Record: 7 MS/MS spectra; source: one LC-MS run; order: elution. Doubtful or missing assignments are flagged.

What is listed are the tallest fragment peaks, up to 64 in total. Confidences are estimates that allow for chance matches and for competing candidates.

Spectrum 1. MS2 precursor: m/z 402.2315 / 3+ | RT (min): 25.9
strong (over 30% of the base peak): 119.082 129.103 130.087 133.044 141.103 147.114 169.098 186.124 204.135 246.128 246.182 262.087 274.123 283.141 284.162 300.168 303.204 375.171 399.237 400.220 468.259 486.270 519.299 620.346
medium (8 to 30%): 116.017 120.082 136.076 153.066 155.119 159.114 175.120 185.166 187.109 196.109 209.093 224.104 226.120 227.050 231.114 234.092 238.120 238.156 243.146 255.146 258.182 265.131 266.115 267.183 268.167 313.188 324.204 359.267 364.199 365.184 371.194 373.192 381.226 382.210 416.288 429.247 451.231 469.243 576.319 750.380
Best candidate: [+57.0215]-NKVSVTC[+57.0215]LVK
Probability correct: 55%
Other possibilities: NK[+57.0215]VSVTC[+57.0215]LVK (15%)
Explained peaks for the leading candidate:
y1 147.114
y2 246.182
y3 359.267
y4 519.299
y5 620.346
b2 300.168
b3 399.237
b4 486.270
y1-H2O 129.103
y1-NH3 130.087
b2-NH3 283.141
b3-H2O 381.226
b3-NH3 382.210
b4-H2O 468.259
b4-NH3 469.243
int C[+57.0215]LV 373.192
int TC[+57.0215]L 375.171
Imm-C(cam) 133.044

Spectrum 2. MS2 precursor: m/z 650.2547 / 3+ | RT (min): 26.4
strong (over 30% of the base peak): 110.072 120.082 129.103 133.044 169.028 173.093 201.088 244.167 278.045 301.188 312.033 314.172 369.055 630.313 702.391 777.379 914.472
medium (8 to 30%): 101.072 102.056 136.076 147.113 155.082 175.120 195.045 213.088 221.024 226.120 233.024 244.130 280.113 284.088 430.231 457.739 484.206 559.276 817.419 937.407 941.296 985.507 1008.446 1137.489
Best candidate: C[+47.9847]C[+57.0215]GAEDKEAC[+57.0215]FAEEGPK
Probability correct: 90%
Calculated mass: 1947.7285 Da
Residues the ladder does not order: C1-C2, A4-K7
Explained peaks:
y1 147.113
y2 244.167
y3 301.188
y4 430.231
y5 559.276
y6 630.313
y7 777.379
y8 937.407
y9 1008.446
y10 1137.489
b2 312.033
b3 369.055
b8 941.296
y1-H2O 129.103
Imm-E 102.056
Imm-F 120.082
Imm-C(cam) 133.044

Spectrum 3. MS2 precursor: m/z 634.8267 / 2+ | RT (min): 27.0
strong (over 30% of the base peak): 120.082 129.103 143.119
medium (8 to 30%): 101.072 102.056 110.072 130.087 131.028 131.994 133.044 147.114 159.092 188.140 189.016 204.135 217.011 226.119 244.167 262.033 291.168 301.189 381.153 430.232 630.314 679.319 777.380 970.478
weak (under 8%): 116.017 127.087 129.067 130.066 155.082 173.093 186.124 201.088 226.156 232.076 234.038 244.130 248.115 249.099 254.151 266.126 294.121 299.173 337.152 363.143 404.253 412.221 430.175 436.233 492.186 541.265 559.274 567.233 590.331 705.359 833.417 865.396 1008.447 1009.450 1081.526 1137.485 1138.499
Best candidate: [+57.0215]-IQHQDWLSGK
Probability correct: 75%
Explained peaks:
y1 147.114
y2 204.135
y3 291.168
y4 404.253
y5 590.331
y6 705.359
y7 833.417
y8 970.478
b2 299.173
b3 436.233
b5 679.319
b6 865.396
y1-H2O 129.103
y1-NH3 130.087
y2-H2O 186.124
a1 143.119
int HQD 381.153
int QDW 430.175
int HQDW 567.233
Imm-Q 101.072
Imm-H 110.072
Imm-W 159.092

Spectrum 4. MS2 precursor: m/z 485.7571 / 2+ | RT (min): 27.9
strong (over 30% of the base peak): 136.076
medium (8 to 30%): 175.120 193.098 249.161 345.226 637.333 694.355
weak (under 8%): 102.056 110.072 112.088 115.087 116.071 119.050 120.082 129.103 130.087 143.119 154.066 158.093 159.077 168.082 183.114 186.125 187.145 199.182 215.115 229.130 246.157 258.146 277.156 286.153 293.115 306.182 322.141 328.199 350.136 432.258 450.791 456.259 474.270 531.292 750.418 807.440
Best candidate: [+57.0215]-YLYEVAR
Probability correct: 35%
Other possibilities: YLYE[+57.0215]VAR (35%)
Explained peaks for the leading candidate:
y1 175.120
y2 246.157
y3 345.226
y4 474.270
y5 637.333
y6 750.418
y1-NH3 158.093
y2-NH3 229.130
y3-NH3 328.199
y4-H2O 456.259
a1 193.098
a2 306.182
int LY-CO 249.161
int LY 277.156
int YE 293.115
Imm-E 102.056
Imm-R-NH3 112.088
Imm-Y 136.076

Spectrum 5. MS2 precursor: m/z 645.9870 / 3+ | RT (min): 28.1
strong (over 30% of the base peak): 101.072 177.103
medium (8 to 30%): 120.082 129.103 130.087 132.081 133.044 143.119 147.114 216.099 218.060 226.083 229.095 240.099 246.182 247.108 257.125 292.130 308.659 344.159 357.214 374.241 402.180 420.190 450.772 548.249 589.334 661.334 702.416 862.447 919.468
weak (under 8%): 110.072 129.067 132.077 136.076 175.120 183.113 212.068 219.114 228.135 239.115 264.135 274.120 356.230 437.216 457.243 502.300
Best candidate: [+57.0215]-FSQQLNNQGC[+57.0215]LSQQVK
Probability correct: 75%
Explained peaks:
y1 147.114
y2 246.182
y3 374.241
y4 502.300
y5 589.334
y6 702.416
y7 862.447
y8 919.468
b2 292.130
b3 420.190
b4 548.249
b5 661.334
y1-H2O 129.103
y1-NH3 130.087
y3-H2O 356.230
y3-NH3 357.214
b2-H2O 274.120
b3-H2O 402.180
a1 177.103
a2 264.135
int SQ 216.099
int GC[+57.0215] 218.060
int LN 228.135
int NN 229.095
int QQ 257.125
int SQQ 344.159
int SQQL 457.243
Imm-Q 101.072
Imm-F 120.082
Imm-C(cam) 133.044

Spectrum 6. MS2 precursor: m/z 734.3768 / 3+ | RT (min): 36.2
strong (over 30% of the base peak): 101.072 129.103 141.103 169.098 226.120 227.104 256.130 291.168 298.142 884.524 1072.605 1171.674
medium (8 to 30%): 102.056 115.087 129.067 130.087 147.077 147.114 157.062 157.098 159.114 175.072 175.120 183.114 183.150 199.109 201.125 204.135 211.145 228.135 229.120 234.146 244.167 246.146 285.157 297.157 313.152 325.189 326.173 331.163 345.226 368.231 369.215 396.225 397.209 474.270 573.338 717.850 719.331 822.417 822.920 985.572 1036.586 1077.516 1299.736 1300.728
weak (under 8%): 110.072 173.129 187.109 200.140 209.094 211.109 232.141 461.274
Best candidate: unassigned

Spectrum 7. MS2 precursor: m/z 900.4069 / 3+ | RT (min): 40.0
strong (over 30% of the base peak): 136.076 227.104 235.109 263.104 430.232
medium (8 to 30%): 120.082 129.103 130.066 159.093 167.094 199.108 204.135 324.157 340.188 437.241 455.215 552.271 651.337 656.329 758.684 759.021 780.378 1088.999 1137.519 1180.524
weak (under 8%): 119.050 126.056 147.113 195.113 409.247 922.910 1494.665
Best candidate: DFYPPEIDVEWQSNEH[+57.0215]PEPEGK
Probability correct: 30%
Other possibilities: DFYPPEIDVEWQSNE[+57.0215]HPEPEGK (10%)
Explained peaks for the leading candidate:
y1 147.113
y2 204.135
y3^2 167.094
y4 430.232
y6 656.329
y10 1180.524
y12 1494.665
y18^2 1088.999
y19^2 1137.519
y19^3 758.684
b2 263.104
y1-H2O 129.103
a2 235.109
int PP 195.113
int PE-CO 199.108
int PE 227.104
int PPE 324.157
int PEI 340.188
int PPEI 437.241
int PEID 455.215
int PPEID 552.271
int PPEIDV 651.337
Imm-F 120.082
Imm-Y 136.076
Imm-W 159.093
y19^3+i 759.021

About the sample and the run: Source organism: Equus caballus. Synovial fluid from horses with varying osteoarthritis severity was analysed by label-free proteomics, both native and after ProteoMiner depletion. The study aims to find protein markers that stratify osteoarthritis severity. The sample: material: synovial fluid; extract: native (no depletion). enzyme=trypsin. MS/MS acquired on Q Exactive.